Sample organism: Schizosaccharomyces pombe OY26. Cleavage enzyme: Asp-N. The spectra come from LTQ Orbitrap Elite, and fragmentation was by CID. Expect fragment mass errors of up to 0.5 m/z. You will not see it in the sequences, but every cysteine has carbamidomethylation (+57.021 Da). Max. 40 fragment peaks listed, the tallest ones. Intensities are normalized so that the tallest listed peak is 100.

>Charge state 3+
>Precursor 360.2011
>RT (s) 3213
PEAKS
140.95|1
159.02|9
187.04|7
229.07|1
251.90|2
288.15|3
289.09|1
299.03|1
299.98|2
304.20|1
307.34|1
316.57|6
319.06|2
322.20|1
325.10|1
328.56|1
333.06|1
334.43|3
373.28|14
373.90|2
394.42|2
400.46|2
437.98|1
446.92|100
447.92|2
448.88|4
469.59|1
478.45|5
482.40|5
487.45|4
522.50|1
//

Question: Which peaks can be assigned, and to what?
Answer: [(316.57, "y5 2+"), (373.28, "y6 2+"), (446.92, "y7 2+"), (482.40, "y8 2+"), (187.04, "b2"), (487.45, "b8 2+"), (159.02, "a2")]

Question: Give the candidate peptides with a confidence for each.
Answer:
1) DAFIRKEIS: 0.99